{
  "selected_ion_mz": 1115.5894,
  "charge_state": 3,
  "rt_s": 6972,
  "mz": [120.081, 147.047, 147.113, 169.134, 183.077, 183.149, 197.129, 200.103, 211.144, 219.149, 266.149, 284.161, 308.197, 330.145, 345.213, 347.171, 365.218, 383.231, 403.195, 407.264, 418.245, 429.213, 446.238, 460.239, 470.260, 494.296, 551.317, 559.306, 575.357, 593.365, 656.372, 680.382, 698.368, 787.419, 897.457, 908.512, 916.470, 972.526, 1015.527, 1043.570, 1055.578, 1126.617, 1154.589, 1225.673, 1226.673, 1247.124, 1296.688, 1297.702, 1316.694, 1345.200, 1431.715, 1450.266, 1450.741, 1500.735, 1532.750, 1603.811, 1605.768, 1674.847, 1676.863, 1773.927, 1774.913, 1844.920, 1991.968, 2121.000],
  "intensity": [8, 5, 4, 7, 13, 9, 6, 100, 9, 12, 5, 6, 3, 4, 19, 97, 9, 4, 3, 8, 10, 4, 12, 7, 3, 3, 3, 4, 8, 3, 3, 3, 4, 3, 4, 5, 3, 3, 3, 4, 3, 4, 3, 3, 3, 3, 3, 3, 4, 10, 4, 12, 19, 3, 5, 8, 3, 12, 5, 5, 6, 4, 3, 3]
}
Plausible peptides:
1) AQFVPLPVSVSVEFAVAATDC(cam)IAK(cam)EVVDPTK	85%
Cleavages seen: 20 of 30; Taxon: Bos taurus
Annotation: 147.113 [y1+ +K] | 345.213 [y3+ +PT] | 460.239 [y4+ +D] | 559.306 [y5+ +V] | 787.419 [y7+ +EV] | 972.526 [y8+ +K(cam)] | 1043.570 [y9+ +A] | 1316.694 [y11+ +C(cam)I] | 1431.715 [y12+ +D] | 1532.750 [y13+ +T] | 1603.811 [y14+ +A] | 1674.847 [y15+ +A] | 1773.927 [y16+ +V] | 1844.920 [y17+ +A] | 1247.124 [y23++] | 1296.688 [y24++ +V] | 1345.200 [y25++ +P] | 1450.266 [y27++ +PL] | 200.103 [b2+ +AQ] | 347.171 [b3+ +F] | 446.238 [b4+ +V] | 656.372 [b6+ +PL] | 183.077 [b2-NH3+] | 330.145 [b3-NH3+] | 429.213 [b4-NH3+] | 418.245 [a4+] | 169.134 [VP-CO internal] | 183.149 [PL-CO internal] | 197.129 [VP internal] | 211.144 [PL internal] | 266.149 [PVS-H2O internal] | 284.161 [PVS internal] | 308.197 [PLP internal] | 383.231 [PVSV internal] | 407.264 [VPLP internal] | 470.260 [PVSVS internal] | 494.296 [PLPVS internal] | 593.365 [PLPVSV internal] | 120.081 [imm(F)]

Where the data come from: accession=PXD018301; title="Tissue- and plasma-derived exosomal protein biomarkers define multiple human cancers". Species in the dataset: Homo sapiens and Mus musculus. Exosomes from conditioned media were isolated by sequential centrifugation and 100,000 xg ultracentrifugation; proteins were reduced, alkylated, and digested with LysC/trypsin, desalted on C18, and analysed by nano-LC-MS/MS on Q Exactive instruments. Sample conditions: strain: 4T1 (breast cancer cell line); material: exosomes from cell culture supernatant; extract: sequential ultracentrifugation, tryptic digest. Proteins were proteolysed with trypsin. The data were collected using HCD fragmentation.